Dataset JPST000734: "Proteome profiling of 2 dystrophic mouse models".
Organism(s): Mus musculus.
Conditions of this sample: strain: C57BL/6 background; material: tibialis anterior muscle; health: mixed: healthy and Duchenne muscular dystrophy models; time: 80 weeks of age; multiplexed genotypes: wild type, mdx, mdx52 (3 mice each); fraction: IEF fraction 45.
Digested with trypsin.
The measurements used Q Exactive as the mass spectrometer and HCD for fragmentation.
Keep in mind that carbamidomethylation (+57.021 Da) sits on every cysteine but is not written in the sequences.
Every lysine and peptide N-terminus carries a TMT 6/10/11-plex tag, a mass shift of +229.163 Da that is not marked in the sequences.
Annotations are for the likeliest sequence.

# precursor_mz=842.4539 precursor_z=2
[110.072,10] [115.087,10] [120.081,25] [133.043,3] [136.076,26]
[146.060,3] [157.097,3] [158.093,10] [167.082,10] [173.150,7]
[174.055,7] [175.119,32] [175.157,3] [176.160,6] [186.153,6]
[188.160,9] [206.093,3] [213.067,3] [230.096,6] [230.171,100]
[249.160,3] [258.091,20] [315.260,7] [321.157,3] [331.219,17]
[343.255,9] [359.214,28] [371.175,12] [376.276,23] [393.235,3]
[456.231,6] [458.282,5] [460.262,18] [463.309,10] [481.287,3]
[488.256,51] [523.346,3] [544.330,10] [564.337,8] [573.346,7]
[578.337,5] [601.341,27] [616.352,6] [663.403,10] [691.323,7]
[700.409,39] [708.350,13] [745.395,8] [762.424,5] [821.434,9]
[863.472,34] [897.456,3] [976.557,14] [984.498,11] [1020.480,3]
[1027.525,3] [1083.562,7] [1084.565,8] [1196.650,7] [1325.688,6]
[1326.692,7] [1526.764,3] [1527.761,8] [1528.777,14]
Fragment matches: 133.043 [imm(C(cam))]; 136.076 [imm(Y)]; 158.093 [y1-NH3]; 175.119 [y1]; 230.096 [int(PC-CO)]; 230.171 [tag ion]; 258.091 [int(PC)]; 321.157 [y2-NH3]; 331.219 [a1]; 359.214 [b1]; 371.175 [int(LPC)]; 460.262 [a2]; 488.256 [b2]; 573.346 [a3]; 601.341 [b3]; 691.323 [y5-NH3]; 700.409 [b4]; 708.350 [y5]; 821.434 [y6]; 863.472 [b5]; 976.557 [b6]; 984.498 [y7]; 1083.562 [y8]; 1084.565 [y8 M+1]; 1196.650 [y9]; 1325.688 [y10]; 1326.692 [y10 M+1]
Putative IDs:
- EEIVYLPCIYR | almost certain
Theoretical neutral mass: 1682.8905 Da | Error: +1.6 ppm | Intensity explained: 67% | Bonds covered: 7 of 10 | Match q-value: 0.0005 | Residues the ladder does not order: P7-Y10